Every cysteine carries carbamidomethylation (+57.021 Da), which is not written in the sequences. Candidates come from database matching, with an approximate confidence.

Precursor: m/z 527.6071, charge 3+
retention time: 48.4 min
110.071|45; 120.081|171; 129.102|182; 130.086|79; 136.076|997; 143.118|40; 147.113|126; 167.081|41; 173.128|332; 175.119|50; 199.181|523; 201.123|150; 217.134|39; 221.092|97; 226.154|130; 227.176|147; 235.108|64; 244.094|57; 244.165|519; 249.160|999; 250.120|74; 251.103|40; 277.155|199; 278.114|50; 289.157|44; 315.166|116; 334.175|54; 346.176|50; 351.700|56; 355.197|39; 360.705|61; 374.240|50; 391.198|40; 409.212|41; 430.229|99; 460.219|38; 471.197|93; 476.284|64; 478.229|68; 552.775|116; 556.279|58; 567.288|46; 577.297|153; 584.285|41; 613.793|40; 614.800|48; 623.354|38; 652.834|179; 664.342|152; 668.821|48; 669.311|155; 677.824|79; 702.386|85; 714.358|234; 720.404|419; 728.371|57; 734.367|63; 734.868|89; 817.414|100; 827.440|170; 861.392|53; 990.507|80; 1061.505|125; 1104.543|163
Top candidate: LYSINYLHFGEPK, high, 99%
Monoisotopic mass: 1579.8035 Da
Precursor mass error: -2.5 ppm
Observed mass: 1579.799 Da
Assignments:
110.071	imm. H
120.081	imm. F
129.102	y1-H2O
130.086	y1-NH3
136.076	imm. Y
147.113	y1
173.128	int SI-CO
201.123	int SI
226.154	y2-H2O
244.165	y2
249.160	a2
250.120	int NY-CO
251.103	int YS
277.155	b2
278.114	int NY
315.166	int SIN
346.176	b3-H2O
355.197	y3-H2O
391.198	int INY
430.229	y4
471.197	int HFGE
478.229	int YSIN
552.775	y9^2
567.288	b9-H2O^2
577.297	y5
652.834	y11^2
714.358	y6
734.367	y12^2
734.868	y12^2+i
827.440	y7
990.507	y8
1104.543	y9

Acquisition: Sample source (organism): Homo sapiens. Fragmentation | HCD.